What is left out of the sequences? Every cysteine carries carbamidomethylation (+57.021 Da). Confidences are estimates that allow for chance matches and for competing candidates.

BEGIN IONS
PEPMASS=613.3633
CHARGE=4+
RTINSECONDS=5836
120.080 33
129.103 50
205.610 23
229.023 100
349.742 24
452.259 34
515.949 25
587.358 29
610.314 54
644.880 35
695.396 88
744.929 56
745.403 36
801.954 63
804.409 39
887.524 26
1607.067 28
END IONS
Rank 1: KVSHLLGINVTDFTRGILTPRI
Probability: 0.90
Competing matches: none in contention
Mods: none | Molecular formula: C111H188N32O30 | Theoretical neutral mass: 2449.4169 Da | Error: +2.9 ppm | Explained intensity: 45% | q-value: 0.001 | Source protein: Myosin-9 (MYH9, P35579)
Ion assignments:
imm. F 120.080
b4 452.259
y10^2 587.358
y11^2 644.880
y12^2 695.396
y13^2 744.929
y14^2 801.954

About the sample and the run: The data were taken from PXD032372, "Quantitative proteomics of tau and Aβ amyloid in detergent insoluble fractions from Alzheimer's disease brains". Sample from Homo sapiens. Sample details: material: frontal cortex; clinical group: Alzheimer's disease. The protease used was Lys-N. The peptide ions were fragmented by HCD; the mass spectrometer was Orbitrap Eclipse.